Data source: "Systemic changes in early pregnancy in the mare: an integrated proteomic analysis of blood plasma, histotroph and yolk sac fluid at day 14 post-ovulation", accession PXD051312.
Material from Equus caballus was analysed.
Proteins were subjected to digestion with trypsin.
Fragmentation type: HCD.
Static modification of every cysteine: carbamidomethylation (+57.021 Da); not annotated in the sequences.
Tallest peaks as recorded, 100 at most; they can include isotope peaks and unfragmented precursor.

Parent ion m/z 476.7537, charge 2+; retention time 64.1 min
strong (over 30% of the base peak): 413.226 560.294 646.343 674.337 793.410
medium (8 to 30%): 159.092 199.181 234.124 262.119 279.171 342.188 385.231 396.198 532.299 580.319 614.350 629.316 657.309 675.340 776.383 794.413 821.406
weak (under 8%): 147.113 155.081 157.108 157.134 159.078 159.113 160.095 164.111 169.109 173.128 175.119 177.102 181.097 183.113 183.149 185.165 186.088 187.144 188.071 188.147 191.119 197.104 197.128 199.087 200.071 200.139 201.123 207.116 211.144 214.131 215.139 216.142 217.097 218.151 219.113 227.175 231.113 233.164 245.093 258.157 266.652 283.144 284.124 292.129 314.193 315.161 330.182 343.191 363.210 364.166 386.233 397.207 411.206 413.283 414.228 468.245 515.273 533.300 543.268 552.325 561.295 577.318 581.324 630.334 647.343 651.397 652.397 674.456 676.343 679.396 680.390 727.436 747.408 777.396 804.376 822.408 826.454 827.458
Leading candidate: RGQAFNFL
Est. probability: 98%
Chemical formula: C44H65N13O11
Mass error: +0.2 ppm
Bonds covered: 6 of 7
Peptide ends: one end was not made by the enzyme
Ion assignments:
* 674.34 = b6
* 413.23 = b4
* 793.41 = a7
* 646.34 = a6
* 560.29 = b5
* 385.23 = a4
* 532.30 = a5
* 675.34 = b6 13C
* 342.19 = b3
* 657.31 = b6-NH3
* 279.17 = y2
* 794.41 = a7 13C
* 821.41 = b7
* 234.12 = FN-CO internal
* 262.12 = FN internal
* 396.20 = b4-NH3
* 647.34 = a6 13C
* 561.30 = b5 13C
* 414.23 = b4 13C
* 804.38 = b7-NH3
* 533.30 = a5 13C
* 676.34 = b6 13C2
* 214.13 = b2
* 411.21 = b7++
* 543.27 = b5-NH3
* 314.19 = a3
* 197.10 = b2-NH3
* 191.12 = AF-CO internal
* 343.19 = b3 13C
* 207.12 = b4++
* 186.09 = GQ internal
* 822.41 = b7 13C
* 468.25 = precursor-NH3++
* 386.23 = a4 13C
* 219.11 = AF internal